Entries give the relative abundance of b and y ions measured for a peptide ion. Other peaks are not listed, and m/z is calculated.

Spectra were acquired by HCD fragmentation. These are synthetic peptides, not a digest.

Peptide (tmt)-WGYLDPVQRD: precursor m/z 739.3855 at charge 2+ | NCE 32
(290.146, 10) y2
(416.250, 80) b1
(418.204, 10) y3
(473.271, 40) b2
(614.326, 999) y5
(636.334, 70) b3
(672.867, 30) b9++
(729.353, 10) y6
(749.418, 50) b4
(842.437, 10) y7
(864.445, 689) b5
(1060.567, 30) b7
(1062.521, 50) y9

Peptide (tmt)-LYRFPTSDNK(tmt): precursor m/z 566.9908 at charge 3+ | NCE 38
(331.713, 500) b3++
(343.254, 250) b1
(376.276, 375) y1
(445.743, 125) y6++
(490.319, 874) y2
(506.318, 125) b2
(605.327, 999) b8++
(678.859, 125) y9++
(692.378, 375) y4
(793.425, 250) y5
(890.478, 250) y6

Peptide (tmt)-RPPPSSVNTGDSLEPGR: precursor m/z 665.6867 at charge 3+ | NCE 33
(175.119, 330) y1
(232.140, 50) y2
(242.166, 20) b2++
(290.692, 50) b3++
(329.193, 999) y3
(339.218, 80) b4++
(382.734, 120) b5++
(386.271, 330) b1
(426.250, 310) b6++
(458.236, 110) y4
(466.228, 30) y9++
(475.785, 150) b7++
(483.324, 10) b2
(532.806, 320) b8++
(571.320, 100) y5
(583.330, 60) b9++
(611.841, 40) b10++
(658.352, 579) y6
(669.354, 430) b11++
(712.870, 180) b12++
(756.868, 50) y15++
(764.462, 40) b5
(769.412, 50) b13++
(773.379, 140) y7
(805.394, 20) y16++
(830.400, 340) y8
(833.934, 90) b14++
(851.494, 170) b6
(910.971, 20) b16++
(931.448, 200) y9
(950.562, 50) b7
(1045.491, 220) y10
(1064.605, 60) b8
(1144.559, 40) y11
(1231.591, 30) y12
(1318.623, 30) y13
(1337.701, 40) b11
(1415.676, 50) y14
(1424.733, 10) b12
(1512.729, 20) y15
(1609.782, 30) y16

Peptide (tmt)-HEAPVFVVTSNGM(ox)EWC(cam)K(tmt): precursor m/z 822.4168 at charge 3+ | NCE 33
(284.158, 40) b3++
(332.684, 150) b4++
(367.229, 60) b1
(376.276, 460) y1
(382.219, 649) b5++
(455.753, 999) b6++
(496.272, 130) b2
(505.287, 490) b7++
(536.306, 589) y2
(554.821, 90) b8++
(567.309, 480) b3
(605.345, 50) b9++
(664.362, 20) b4
(722.386, 440) y3
(734.393, 100) b12++
(763.430, 440) b5
(851.428, 240) y4
(910.498, 470) b6
(998.464, 40) y5
(1009.567, 360) b7
(1055.485, 80) y6
(1108.635, 160) b8
(1169.528, 70) y7
(1209.683, 30) b9
(1256.560, 80) y8
(1357.608, 60) y9

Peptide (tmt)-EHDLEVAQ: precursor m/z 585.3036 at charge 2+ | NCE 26
(147.076, 351) y1
(218.114, 324) y2
(317.182, 54) y3
(362.695, 108) b4++
(427.216, 999) b5++
(476.750, 675) b6++
(512.269, 297) b7++
(611.299, 108) b3
(724.383, 135) b4
(853.425, 513) b5
(952.494, 567) b6
(1023.531, 378) b7

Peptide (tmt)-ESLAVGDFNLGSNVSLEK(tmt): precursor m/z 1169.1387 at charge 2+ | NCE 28
(359.213, 250) b1
(376.276, 480) y1
(446.245, 170) b2
(505.318, 260) y2
(559.329, 450) b3
(618.402, 180) y3
(630.366, 689) b4
(705.434, 430) y4
(729.434, 999) b5
(786.456, 180) b6
(804.503, 150) y5
(901.483, 989) b7
(918.546, 110) y6
(1005.578, 130) y7
(1048.551, 190) b8
(1062.599, 440) y8
(1162.594, 220) b9
(1175.683, 180) y9
(1275.678, 330) b10
(1289.726, 180) y10
(1332.700, 130) b11
(1419.732, 80) b12
(1436.795, 589) y11
(1533.775, 70) b13
(1551.822, 80) y12
(1608.843, 380) y13
(1632.843, 100) b14
(1778.949, 80) y15
(1962.002, 40) b17

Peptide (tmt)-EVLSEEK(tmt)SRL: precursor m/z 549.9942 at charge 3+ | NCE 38
(132.102, 216) y1
(288.203, 79) y2
(359.213, 704) b1
(366.750, 568) y4++
(431.271, 738) y5++
(458.281, 999) b2
(495.793, 79) y6++
(539.309, 329) y7++
(571.365, 738) b3
(595.851, 363) y8++
(637.374, 761) b7++
(645.385, 681) y9++
(658.397, 352) b4
(680.890, 431) b8++
(787.440, 397) b5
(916.482, 159) b6
(1077.610, 102) y7
(1190.694, 57) y8

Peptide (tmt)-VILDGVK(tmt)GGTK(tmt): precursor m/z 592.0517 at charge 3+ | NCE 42
(329.239, 859) b1
(376.276, 220) y1
(442.323, 420) b2
(474.816, 140) y5++
(477.323, 60) y2
(524.350, 40) y6++
(534.345, 110) y3
(552.861, 899) y7++
(555.407, 160) b3
(591.366, 460) y4
(592.394, 999) b7++
(610.374, 130) y8++
(620.905, 20) b8++
(649.416, 20) b9++
(666.916, 180) y9++
(670.434, 500) b4
(699.940, 20) b10++
(723.458, 210) y10++
(727.455, 120) b5
(826.524, 80) b6
(1104.714, 30) y7
(1219.741, 30) y8
(1332.825, 10) y9
(1445.909, 10) y10

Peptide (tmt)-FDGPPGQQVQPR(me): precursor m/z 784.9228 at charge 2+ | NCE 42
(189.135, 190) y1
(286.187, 260) y2
(377.239, 280) b1
(414.246, 70) y3
(492.266, 999) b2
(510.783, 20) y9++
(513.314, 60) y4
(549.287, 719) b3
(641.373, 40) y5
(646.340, 240) b4
(769.432, 10) y6
(800.414, 130) b6
(826.453, 40) y7
(923.506, 90) y8
(928.473, 200) b7
(1020.559, 80) y9
(1056.531, 130) b8
(1077.580, 420) y10
(1155.600, 30) b9
(1192.607, 40) y11
(1283.658, 20) b10

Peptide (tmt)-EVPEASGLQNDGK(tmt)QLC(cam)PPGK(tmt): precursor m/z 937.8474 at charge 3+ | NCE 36
(314.205, 40) y4++
(359.213, 739) b1
(376.276, 180) y1
(433.297, 100) y2
(458.281, 619) b2
(530.350, 260) y3
(627.403, 999) y4
(684.377, 120) b4
(693.421, 20) y8++
(721.931, 360) y9++
(755.414, 80) b5
(779.445, 60) y10++
(787.433, 240) y5
(836.466, 40) y11++
(842.446, 60) b6
(892.483, 100) b13++
(899.467, 60) b7
(900.517, 140) y6
(956.512, 120) b14++
(985.548, 40) y14++
(1012.551, 100) b8
(1013.055, 100) b15++
(1028.576, 60) y7
(1029.064, 20) y15++
(1064.583, 20) y16++
(1093.070, 100) b16++
(1140.610, 80) b9
(1141.596, 40) b17++
(1177.631, 200) y18++
(1218.633, 40) b19++
(1227.165, 20) y19++
(1254.653, 20) b10
(1369.680, 140) b11
(1442.855, 40) y9

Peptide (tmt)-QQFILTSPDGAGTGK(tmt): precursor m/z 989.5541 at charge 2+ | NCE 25
(358.229, 240) b1
(376.276, 110) y1
(433.297, 120) y2
(486.287, 210) b2
(534.345, 60) y3
(560.296, 20) y10++
(591.366, 140) y4
(633.356, 290) b3
(662.403, 40) y5
(673.380, 20) y12++
(719.425, 999) y6
(746.440, 529) b4
(810.943, 20) y14++
(834.452, 40) y7
(859.524, 410) b5
(931.505, 609) y8
(960.572, 430) b6
(1018.537, 460) y9
(1047.604, 390) b7
(1119.584, 440) y10
(1232.668, 390) y11
(1259.683, 649) b9
(1316.705, 40) b10
(1345.752, 180) y12
(1387.742, 70) b11
(1492.821, 110) y13
(1545.811, 40) b13
(1620.879, 110) y14

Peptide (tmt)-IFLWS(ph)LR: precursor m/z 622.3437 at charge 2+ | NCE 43
(175.119, 999) y1
(288.203, 240) y2
(343.254, 699) b1
(490.323, 849) b2
(603.407, 549) b3
(789.486, 60) b4

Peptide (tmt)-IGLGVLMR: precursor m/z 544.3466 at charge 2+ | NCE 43
(175.119, 999) y1
(306.159, 90) y2
(343.254, 220) b1
(400.276, 190) b2
(419.243, 50) y3
(513.360, 130) b3
(518.312, 20) y4
(570.381, 629) b4
(575.333, 70) y5
(669.450, 430) b5
(688.417, 30) y6
(745.439, 220) y7
(782.534, 150) b6